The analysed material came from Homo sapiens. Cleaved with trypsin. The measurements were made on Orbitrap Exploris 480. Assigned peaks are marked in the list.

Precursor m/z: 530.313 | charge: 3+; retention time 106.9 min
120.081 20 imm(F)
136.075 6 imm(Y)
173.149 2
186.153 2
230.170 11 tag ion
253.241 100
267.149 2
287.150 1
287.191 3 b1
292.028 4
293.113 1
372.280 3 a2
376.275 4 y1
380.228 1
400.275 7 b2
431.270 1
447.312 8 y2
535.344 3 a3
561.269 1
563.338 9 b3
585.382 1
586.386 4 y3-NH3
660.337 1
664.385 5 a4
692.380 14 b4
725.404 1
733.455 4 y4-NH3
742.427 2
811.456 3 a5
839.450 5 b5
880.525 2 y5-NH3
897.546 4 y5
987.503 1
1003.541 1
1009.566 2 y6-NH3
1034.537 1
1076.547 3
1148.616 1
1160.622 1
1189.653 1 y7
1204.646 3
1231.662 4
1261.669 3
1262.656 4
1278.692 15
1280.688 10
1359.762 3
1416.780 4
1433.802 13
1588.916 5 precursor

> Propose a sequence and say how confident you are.
(+229.16)-GLYEFFRAK(+229.16) (confidence 0.99)

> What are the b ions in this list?
b1, b2, b3, b4 and b5.

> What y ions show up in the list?
y1, y2, y5 and y7.